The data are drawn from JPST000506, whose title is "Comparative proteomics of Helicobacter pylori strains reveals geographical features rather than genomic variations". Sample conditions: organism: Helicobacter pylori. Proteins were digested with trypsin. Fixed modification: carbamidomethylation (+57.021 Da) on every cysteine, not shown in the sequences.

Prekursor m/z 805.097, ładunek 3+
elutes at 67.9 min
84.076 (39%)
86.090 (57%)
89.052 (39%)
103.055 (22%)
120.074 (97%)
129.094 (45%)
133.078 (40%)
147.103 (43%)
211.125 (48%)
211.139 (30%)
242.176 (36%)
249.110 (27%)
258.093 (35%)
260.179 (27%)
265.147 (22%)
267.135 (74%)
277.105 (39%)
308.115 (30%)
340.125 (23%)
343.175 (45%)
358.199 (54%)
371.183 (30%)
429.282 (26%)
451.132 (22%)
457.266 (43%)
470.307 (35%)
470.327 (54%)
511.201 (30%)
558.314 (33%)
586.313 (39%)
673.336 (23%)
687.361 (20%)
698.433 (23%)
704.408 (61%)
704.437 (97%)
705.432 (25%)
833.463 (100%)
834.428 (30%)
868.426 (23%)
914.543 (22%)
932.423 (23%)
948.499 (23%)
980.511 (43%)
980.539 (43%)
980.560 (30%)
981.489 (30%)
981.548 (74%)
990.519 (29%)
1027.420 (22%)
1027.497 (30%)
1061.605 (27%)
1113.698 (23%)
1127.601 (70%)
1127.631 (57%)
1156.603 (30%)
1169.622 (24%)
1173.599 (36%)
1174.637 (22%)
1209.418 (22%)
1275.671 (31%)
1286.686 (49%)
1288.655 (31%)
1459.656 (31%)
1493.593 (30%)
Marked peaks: y4 = 470.33 | y6 = 704.44 | y7 = 833.46 | b8 = 914.54 | y8 = 980.54 | y17 2+ = 981.49 | y9 = 1127.60 | b11-NH3 = 1156.60 | b11 = 1173.60 | b12 = 1286.69
First choice: KIPLFVESN[Deamidated]GSIFFEFSPILK 80%
Observed mass: 2412.269 Da